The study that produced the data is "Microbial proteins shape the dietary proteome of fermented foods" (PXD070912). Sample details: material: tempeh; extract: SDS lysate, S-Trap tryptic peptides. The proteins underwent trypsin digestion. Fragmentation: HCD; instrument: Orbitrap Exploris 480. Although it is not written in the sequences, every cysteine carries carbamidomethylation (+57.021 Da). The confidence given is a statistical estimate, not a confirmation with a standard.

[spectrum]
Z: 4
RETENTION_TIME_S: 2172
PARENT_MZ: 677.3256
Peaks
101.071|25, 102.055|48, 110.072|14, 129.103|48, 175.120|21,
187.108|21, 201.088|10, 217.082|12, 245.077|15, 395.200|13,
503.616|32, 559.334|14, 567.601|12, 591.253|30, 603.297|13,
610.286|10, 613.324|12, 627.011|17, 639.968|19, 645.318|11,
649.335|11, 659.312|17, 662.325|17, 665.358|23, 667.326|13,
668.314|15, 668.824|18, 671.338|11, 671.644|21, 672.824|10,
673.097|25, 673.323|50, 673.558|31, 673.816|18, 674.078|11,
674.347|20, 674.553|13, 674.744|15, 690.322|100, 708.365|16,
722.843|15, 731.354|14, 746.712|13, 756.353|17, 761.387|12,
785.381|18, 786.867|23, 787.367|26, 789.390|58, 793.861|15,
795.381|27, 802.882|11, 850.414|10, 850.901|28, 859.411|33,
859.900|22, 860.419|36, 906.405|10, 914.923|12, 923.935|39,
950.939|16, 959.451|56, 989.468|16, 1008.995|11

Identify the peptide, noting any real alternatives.
DRDFGVVAEQQQQHHQEDQQKR
Confidence in the match: 99%
Lower-ranked matches: none close

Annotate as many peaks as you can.
* 690.32 = b_6
* 789.39 = b_7
* 959.45 = y_15 2+
* 102.06 = imm E
* 923.94 = y_14 2+
* 860.42 = b_8
* 859.41 = y_13 2+
* 591.25 = b_5
* 850.90 = y_13-NH3 2+
* 795.38 = y_12 2+
* 787.37 = y_12-NH3 2+ M+1
* 101.07 = imm Q
* 786.87 = y_12-NH3 2+
* 175.12 = y_1
* 639.97 = y_15 3+
* 785.38 = y_6-H2O
* 662.33 = a_6
* 950.94 = y_15-NH3 2+
* 989.47 = b_9
* 245.08 = int. ED
* 722.84 = y_11-NH3 2+
* 731.35 = y_11 2+
* 559.33 = y_4
* 110.07 = imm H
* 667.33 = y_10 2+
* 395.20 = b_7 2+
* 603.30 = y_9 2+
* 217.08 = int. ED-CO
* 914.92 = y_14-H2O 2+
* 1009.00 = y_16 2+
* 672.82 = p-H2O 4+
* 201.09 = int. AE
* 850.41 = y_13-H2O 2+

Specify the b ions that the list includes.
b5, b6, b7, b8 and b9.